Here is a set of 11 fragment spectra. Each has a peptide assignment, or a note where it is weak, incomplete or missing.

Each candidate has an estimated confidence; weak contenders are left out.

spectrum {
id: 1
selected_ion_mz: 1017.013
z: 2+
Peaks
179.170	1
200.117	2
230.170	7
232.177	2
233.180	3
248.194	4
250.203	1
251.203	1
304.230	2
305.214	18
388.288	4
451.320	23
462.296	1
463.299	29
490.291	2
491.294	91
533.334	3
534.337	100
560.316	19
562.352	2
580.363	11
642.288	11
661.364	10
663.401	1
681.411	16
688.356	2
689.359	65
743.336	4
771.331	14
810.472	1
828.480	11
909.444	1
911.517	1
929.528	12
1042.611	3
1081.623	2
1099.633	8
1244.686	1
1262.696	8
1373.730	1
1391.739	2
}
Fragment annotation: 451.32 (y(1) +K[+304.2071]); 580.36 (y(2) +E); 681.41 (y(3) +T); 828.48 (y(4) +F); 929.53 (y(5) +T); 1042.61 (y(6) +L); 1099.63 (y(7) +G); 1262.70 (y(8) +Y); 1391.74 (y(9) +E); 491.29 (b(1) +[+304.2071]-W); 642.29 (b(2) +C[+47.9847]); 771.33 (b(3) +E); 562.35 (y(2)-H2O); 663.40 (y(3)-H2O); 810.47 (y(4)-H2O); 911.52 (y(5)-H2O); 1081.62 (y(7)-H2O); 1244.69 (y(8)-H2O); 1373.73 (y(9)-H2O); 463.30 (a(1)); 743.34 (a(3)); 305.21 (intact tag)
Likeliest peptide: [+304.2071]-WC[+47.9847]EYGLTFTEK[+304.2071] (prob. 40%)
Precursor neutral mass: 2032.011 Da

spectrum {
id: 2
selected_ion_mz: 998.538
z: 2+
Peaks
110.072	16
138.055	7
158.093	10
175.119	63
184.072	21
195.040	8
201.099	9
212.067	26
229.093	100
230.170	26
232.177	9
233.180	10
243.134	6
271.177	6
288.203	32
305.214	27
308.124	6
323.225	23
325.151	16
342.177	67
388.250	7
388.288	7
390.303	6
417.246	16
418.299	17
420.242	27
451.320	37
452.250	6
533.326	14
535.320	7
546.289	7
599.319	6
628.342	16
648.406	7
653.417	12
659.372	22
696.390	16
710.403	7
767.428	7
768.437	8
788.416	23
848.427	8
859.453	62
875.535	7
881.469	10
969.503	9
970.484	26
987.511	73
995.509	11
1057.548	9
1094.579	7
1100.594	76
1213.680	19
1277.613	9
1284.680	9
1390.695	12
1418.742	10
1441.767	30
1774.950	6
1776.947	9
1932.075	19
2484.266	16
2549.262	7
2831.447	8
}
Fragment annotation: 451.32 (y(1) +K[+304.2071]); 653.42 (y(3) +TT); 768.44 (y(4) +D); 1057.55 (y(6) +SW[+15.9949]); 1284.68 (y(9) +GGL); 452.25 (b(1) +[+304.2071]-M[+15.9949]); 599.32 (b(2) +F); 535.32 (b(2)-CH4SO); 648.41 (b(3)-CH4SO); 875.54 (b(6)-CH4SO); 305.21 (intact tag)
Likeliest peptide: [+304.2071]-M[+15.9949]FIGGLSW[+15.9949]DTTK[+304.2071] (prob. 40%)
Precursor neutral mass: 1995.061 Da

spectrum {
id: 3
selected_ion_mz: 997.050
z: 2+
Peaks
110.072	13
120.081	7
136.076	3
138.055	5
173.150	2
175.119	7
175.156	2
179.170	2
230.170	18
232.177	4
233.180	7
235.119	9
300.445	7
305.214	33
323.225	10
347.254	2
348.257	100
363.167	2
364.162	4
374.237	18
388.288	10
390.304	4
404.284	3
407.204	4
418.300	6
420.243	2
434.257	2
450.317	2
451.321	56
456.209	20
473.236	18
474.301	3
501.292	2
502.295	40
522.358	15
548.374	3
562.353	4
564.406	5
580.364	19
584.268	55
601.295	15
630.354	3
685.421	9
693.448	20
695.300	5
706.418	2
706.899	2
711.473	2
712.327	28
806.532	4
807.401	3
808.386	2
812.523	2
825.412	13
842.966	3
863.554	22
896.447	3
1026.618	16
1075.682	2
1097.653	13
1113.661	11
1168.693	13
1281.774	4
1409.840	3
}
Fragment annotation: 451.32 (y(1) +K[+304.2071]); 580.36 (y(2) +E); 693.45 (y(3) +L); 806.53 (y(4) +I); 863.55 (y(5) +G); 1026.62 (y(6) +Y); 1097.65 (y(7) +A); 1168.69 (y(8) +A); 1281.77 (y(9) +L); 1409.84 (y(10) +Q); 456.21 (b(1) +[+304.2071]-C[+47.9847]); 584.27 (b(2) +Q); 712.33 (b(3) +Q); 825.41 (b(4) +L); 896.45 (b(5) +A); 562.35 (y(2)-H2O); 695.30 (b(3)-NH3); 807.40 (b(4)-H2O); 808.39 (b(4)-NH3); 363.17 (AAYG internal); 136.08 (imm(Y)); 305.21 (intact tag)
Likeliest peptide: [+304.2071]-C[+47.9847]QQLAAYGILEK[+304.2071] (prob. 40%)
Precursor neutral mass: 1992.085 Da

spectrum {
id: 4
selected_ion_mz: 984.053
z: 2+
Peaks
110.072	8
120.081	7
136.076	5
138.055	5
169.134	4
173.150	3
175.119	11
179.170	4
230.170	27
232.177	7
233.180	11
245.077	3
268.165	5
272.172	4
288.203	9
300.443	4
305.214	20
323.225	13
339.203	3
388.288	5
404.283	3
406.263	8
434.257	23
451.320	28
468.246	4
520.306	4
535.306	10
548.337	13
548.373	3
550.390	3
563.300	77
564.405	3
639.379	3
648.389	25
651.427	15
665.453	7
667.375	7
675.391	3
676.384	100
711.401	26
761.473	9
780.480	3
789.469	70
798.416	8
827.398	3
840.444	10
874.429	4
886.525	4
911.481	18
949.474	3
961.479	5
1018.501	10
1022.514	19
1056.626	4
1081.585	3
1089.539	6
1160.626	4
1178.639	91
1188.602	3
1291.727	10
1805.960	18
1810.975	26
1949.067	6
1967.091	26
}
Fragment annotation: 451.32 (y(1) +K[+304.2071]); 548.34 (y(2) +D[-18.0106]); 711.40 (y(3) +Y); 840.44 (y(4) +E); 911.48 (y(5) +A); 1081.59 (y(7) +VA); 1178.64 (y(8) +P); 1291.73 (y(9) +I); 434.26 (b(1) +[+304.2071]-E); 563.30 (b(2) +E); 676.38 (b(3) +I); 789.47 (b(4) +I); 886.53 (b(5) +P); 1056.63 (b(7) +VA); 1160.63 (y(8)-H2O); 406.26 (a(1)); 535.31 (a(2)); 648.39 (a(3)); 761.47 (a(4)); 1967.09 (precursor); 268.17 (PVA internal); 339.20 (PVAA internal); 468.25 (PVAAE internal); 136.08 (imm(Y)); 305.21 (intact tag)
Likeliest peptide: [+304.2071]-EEIIPVAAEYD[-18.0106]K[+304.2071] (prob. 90%)
Monoisotopic mass: 1966.0908 Da
Intensity explained: 67%
Backbone bonds with an ion: 10 of 11
Organism: Homo sapiens
Precursor neutral mass: 1966.091 Da
Order not fixed by the main ion series: V6-A7

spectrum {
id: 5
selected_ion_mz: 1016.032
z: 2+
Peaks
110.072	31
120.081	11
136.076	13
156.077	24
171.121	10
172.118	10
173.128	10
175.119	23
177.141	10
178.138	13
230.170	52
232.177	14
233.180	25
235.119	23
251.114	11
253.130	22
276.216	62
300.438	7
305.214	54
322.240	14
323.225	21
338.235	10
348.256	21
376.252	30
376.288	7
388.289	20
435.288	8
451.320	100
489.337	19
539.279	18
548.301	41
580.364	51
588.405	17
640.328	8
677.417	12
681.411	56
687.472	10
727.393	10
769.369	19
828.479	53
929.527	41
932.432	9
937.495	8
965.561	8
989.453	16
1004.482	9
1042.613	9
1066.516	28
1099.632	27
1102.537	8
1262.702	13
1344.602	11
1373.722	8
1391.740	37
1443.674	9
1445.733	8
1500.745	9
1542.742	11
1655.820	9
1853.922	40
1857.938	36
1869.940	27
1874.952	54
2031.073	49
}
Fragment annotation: 175.12 (y(1) +R); 1066.52 (y(9)); 1344.60 (y(11) +YD); 1443.67 (y(12) +V); 1542.74 (y(13) +V); 1655.82 (y(14) +I); 376.25 (b(1) +[+304.2071]-A); 489.34 (b(2) +I); 588.41 (b(3) +V); 687.47 (b(4) +V); 965.56 (b(6) +YD); 348.26 (a(1)); 2031.07 (precursor); 120.08 (imm(F)); 136.08 (imm(Y)); 305.21 (intact tag)
Likeliest peptide: [+304.2071]-AIVVYDITNEESFAR (prob. 55%)
Precursor neutral mass: 2030.049 Da

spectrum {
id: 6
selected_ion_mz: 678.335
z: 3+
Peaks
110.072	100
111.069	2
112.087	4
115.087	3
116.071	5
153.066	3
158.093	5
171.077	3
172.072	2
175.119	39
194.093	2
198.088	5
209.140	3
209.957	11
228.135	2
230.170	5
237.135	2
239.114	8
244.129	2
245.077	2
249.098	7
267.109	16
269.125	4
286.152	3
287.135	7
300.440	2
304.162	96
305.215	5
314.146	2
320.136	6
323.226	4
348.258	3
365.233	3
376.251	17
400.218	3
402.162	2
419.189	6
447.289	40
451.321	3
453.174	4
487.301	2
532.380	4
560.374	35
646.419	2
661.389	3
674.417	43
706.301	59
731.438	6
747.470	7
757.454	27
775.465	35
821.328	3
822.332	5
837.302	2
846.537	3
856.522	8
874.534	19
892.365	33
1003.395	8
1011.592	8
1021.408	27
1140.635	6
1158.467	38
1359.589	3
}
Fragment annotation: 175.12 (y(1) +R); 304.16 (y(2) +E); 419.19 (y(3) +D); 706.30 (y(6) +GTE); 821.33 (y(7) +N[+0.9840]); 892.37 (y(8) +A); 1021.41 (y(9) +E); 1158.47 (y(10) +H); 376.25 (b(1) +[+304.2071]-A); 447.29 (b(2) +A); 560.37 (b(3) +L); 674.42 (b(4) +N); 775.47 (b(5) +T); 874.53 (b(6) +V); 1011.59 (b(7) +H); 1140.64 (b(8) +E); 158.09 (y(1)-NH3); 286.15 (y(2)-H2O); 287.14 (y(2)-NH3); 402.16 (y(3)-NH3); 1003.40 (y(9)-H2O); 757.45 (b(5)-H2O); 856.52 (b(6)-H2O); 348.26 (a(1)); 532.38 (a(3)); 646.42 (a(4)); 747.47 (a(5)); 846.54 (a(6)); 209.14 (VH-CO internal); 228.14 (LN internal); 237.14 (VH internal); 239.11 (HE-CO internal); 245.08 (ED internal); 249.10 (HE-H2O internal); 267.11 (HE internal); 400.22 (ALNT internal); 453.17 (HEAN[+0.9840] internal); 110.07 (imm(H)); 112.09 (imm(R-NH3)); 305.22 (intact tag); 822.33 (y(7) isotope)
Likeliest peptide: [+304.2071]-AALNTVHEAN[+0.9840]GTEDER picked at isotope +1 (prob. 90%)
Monoisotopic mass: 2030.9830 Da
Intensity explained: 90%
Backbone bonds with an ion: 13 of 15
Organism: Homo sapiens
Precursor neutral mass: 2031.983 Da (M+1 peak)
Order not fixed by the main ion series: G11-E13

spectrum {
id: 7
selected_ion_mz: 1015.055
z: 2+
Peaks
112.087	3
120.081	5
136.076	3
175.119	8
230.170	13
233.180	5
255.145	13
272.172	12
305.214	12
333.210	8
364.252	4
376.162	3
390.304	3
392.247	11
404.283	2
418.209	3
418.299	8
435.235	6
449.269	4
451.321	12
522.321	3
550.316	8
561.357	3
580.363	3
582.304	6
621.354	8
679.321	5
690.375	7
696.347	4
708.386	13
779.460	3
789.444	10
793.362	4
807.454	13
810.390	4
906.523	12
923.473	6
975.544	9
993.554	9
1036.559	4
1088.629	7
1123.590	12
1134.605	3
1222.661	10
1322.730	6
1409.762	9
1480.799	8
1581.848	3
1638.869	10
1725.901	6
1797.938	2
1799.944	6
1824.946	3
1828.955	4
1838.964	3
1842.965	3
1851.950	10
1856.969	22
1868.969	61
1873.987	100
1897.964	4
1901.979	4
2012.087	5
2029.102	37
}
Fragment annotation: 175.12 (y(1) +R); 272.17 (y(2) +P); 435.24 (y(3) +Y); 582.30 (y(4) +F); 696.35 (y(5) +N); 810.39 (y(6) +N); 923.47 (y(7) +L); 1036.56 (y(8) +L); 621.35 (b(4)); 255.15 (y(2)-NH3); 418.21 (y(3)-NH3); 679.32 (y(5)-NH3); 793.36 (y(6)-NH3); 112.09 (imm(R-NH3)); 120.08 (imm(F)); 136.08 (imm(Y)); 305.21 (intact tag)
Likeliest peptide: [+304.2071]-GTASVVC[+71.0371]LLNNFYPR (prob. 90%)
Precursor neutral mass: 2028.095 Da

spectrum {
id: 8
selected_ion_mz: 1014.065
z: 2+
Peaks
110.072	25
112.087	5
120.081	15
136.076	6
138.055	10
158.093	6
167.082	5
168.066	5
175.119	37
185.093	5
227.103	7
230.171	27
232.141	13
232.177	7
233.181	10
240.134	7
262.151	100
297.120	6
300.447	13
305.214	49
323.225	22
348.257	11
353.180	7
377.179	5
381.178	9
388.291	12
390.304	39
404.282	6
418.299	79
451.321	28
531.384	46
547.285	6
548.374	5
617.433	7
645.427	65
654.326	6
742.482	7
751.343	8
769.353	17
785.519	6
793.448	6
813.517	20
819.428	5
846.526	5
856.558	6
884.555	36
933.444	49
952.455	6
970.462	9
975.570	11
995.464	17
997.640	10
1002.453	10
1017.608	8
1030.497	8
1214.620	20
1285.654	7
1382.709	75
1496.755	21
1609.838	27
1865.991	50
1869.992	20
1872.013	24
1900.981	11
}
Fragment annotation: 175.12 (y(1) +R); 262.15 (y(2) +S); 377.18 (y(3) +D); 933.44 (y(8)); 1030.50 (y(9) +P); 1214.62 (y(11) +AI); 1285.65 (y(12) +A); 1382.71 (y(13) +P); 1496.76 (y(14) +N); 1609.84 (y(15) +L); 418.30 (b(1) +[+304.2071]-I); 531.38 (b(2) +L); 645.43 (b(3) +N); 742.48 (b(4) +P); 813.52 (b(5) +A); 884.56 (b(6) +A); 997.64 (b(7) +I); 158.09 (y(1)-NH3); 390.30 (a(1)); 617.43 (a(3)); 785.52 (a(5)); 856.56 (a(6)); 240.13 (PAA internal); 297.12 (E[-18.0106]GQ internal); 654.33 (PE[-18.0106]GQFI internal); 112.09 (imm(R-NH3)); 120.08 (imm(F)); 305.21 (intact tag)
Likeliest peptide: [+304.2071]-ILNPAAIPE[-18.0106]GQFIDSR (prob. 75%) / [+304.2071]-ILNPAAIPEGQFID[-18.0106]SR (prob. 10%)
Too few site-determining ions to place the modification firmly.
Precursor neutral mass: 2026.115 Da

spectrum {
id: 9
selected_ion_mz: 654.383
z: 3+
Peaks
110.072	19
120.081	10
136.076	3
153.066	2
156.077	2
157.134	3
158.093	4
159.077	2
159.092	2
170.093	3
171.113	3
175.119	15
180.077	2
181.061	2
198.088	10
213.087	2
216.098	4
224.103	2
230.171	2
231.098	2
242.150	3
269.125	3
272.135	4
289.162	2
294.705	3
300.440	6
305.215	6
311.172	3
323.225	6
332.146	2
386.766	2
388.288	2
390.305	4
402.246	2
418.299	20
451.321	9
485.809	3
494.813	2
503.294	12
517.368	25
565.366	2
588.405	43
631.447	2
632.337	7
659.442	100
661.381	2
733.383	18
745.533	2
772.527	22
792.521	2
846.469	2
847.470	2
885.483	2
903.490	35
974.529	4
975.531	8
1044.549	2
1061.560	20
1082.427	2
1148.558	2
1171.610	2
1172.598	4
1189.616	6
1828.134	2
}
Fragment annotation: 175.12 (y(1) +R); 289.16 (y(2) +N); 402.25 (y(3) +L); 503.29 (y(4) +T); 632.34 (y(5) +E); 733.38 (y(6) +T); 846.47 (y(7) +L); 903.49 (y(8) +G); 974.53 (y(9) +A); 1061.56 (y(10) +S); 1189.62 (y(11) +Q); 418.30 (b(1) +[+304.2071]-L); 517.37 (b(2) +V); 588.41 (b(3) +A); 659.44 (b(4) +A); 772.53 (b(5) +I); 158.09 (y(1)-NH3); 272.14 (y(2)-NH3); 885.48 (y(8)-H2O); 1171.61 (y(11)-H2O); 1172.60 (y(11)-NH3); 390.31 (a(1)); 631.45 (a(4)); 159.08 (SA internal); 171.11 (VA internal); 198.09 (QS-H2O internal); 213.09 (TE-H2O internal); 216.10 (QS internal); 231.10 (TE internal); 242.15 (IQ internal); 332.15 (TET internal); 305.22 (intact tag)
Likeliest peptide: [+304.2071]-LVAAIQSAGLTETLNR (prob. 99%)
Monoisotopic mass: 1960.1278 Da
Intensity explained: 77%
Backbone bonds with an ion: 15 of 15
Organism: Homo sapiens
Precursor neutral mass: 1960.127 Da
Peptide ends: one end was not made by the enzyme
Order not fixed by the main ion series: none

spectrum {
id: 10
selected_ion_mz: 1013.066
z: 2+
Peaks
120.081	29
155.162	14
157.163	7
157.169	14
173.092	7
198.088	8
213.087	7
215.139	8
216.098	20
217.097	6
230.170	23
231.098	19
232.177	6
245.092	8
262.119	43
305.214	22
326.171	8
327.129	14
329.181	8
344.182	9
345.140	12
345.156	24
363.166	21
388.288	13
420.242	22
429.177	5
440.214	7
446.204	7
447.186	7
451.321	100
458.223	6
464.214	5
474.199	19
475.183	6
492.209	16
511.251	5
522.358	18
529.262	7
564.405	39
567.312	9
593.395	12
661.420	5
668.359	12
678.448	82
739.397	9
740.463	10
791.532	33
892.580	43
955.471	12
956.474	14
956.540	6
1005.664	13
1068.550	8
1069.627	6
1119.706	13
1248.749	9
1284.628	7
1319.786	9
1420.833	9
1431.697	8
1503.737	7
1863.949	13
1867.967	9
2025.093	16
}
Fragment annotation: 451.32 (y(1) +K[+304.2071]); 564.41 (y(2) +L); 678.45 (y(3) +N); 791.53 (y(4) +I); 892.58 (y(5) +T); 1005.66 (y(6) +L); 1119.71 (y(7) +N); 1248.75 (y(8) +E); 1319.79 (y(9) +A); 1420.83 (y(10) +T); 262.12 (b(2) +FN); 363.17 (b(3) +T); 492.21 (b(4) +E); 661.42 (y(3)-NH3); 245.09 (b(2)-NH3); 345.16 (b(3)-H2O); 474.20 (b(4)-H2O); 475.18 (b(4)-NH3); 464.21 (a(4)); 173.09 (TA internal); 198.09 (NT-H2O internal); 213.09 (TE-H2O internal); 215.14 (IT internal); 216.10 (NT internal); 231.10 (TE internal); 326.17 (TEI-H2O internal); 327.13 (NTE-H2O internal); 329.18 (NLT internal); 344.18 (TEI internal); 345.14 (NTE internal); 458.22 (NTEI internal); 120.08 (imm(F)); 305.21 (intact tag)
Likeliest peptide: FNTEITAENLTINLK[+304.2071] (prob. 99%)
Monoisotopic mass: 2024.1115 Da
Intensity explained: 68%
Backbone bonds with an ion: 13 of 14
Organism: Homo sapiens
Precursor neutral mass: 2024.117 Da
Order not fixed by the main ion series: F1-N2

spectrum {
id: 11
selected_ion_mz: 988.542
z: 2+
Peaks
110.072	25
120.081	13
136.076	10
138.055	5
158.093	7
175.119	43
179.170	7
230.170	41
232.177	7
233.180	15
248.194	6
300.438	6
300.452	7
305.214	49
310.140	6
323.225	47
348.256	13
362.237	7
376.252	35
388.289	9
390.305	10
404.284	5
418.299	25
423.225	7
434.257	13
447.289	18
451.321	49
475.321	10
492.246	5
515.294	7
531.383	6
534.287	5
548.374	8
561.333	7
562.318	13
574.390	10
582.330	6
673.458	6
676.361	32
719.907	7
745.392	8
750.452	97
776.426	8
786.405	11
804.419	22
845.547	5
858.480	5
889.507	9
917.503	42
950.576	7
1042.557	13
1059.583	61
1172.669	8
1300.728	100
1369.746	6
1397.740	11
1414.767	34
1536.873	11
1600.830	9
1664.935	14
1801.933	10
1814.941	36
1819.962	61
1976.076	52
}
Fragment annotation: 175.12 (y(1) +R); 750.45 (y(6)); 1059.58 (y(9) +PPD); 1172.67 (y(10) +L); 1300.73 (y(12) +GA); 1414.77 (y(13) +N); 1600.83 (y(15) +AN[+0.9840]); 376.25 (b(1) +[+304.2071]-A); 447.29 (b(2) +A); 562.32 (b(3) +N[+0.9840]); 676.36 (b(4) +N); 804.42 (b(6) +GA); 917.50 (b(7) +L); 158.09 (y(1)-NH3); 1042.56 (y(9)-NH3); 1397.74 (y(13)-NH3); 786.41 (b(6)-H2O); 348.26 (a(1)); 776.43 (a(6)); 889.51 (a(7)); 1976.08 (precursor); 310.14 (PPD internal); 423.23 (LPPD internal); 136.08 (imm(Y)); 305.21 (intact tag)
Likeliest peptide: [+304.2071]-AAN[+0.9840]NGALPPDLSYIVR (prob. 95%) / [+304.2071]-AANN[+0.9840]GALPPDLSYIVR (prob. 5%)
Too few site-determining ions to place the modification firmly.
Monoisotopic mass: 1975.0699 Da
Intensity explained: 57%
Backbone bonds with an ion: 8 of 15
Organism: Homo sapiens
Precursor neutral mass: 1975.069 Da
Order not fixed by the main ion series: G5-A6, P8-D10, L11-V15

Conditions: In terms of species, the sample is from Homo sapiens. Peptides were generated by digestion with trypsin. The experiment used Q Exactive HF-X as its mass spectrometer. The software merged each recognised isotope cluster into one peak at charge 1.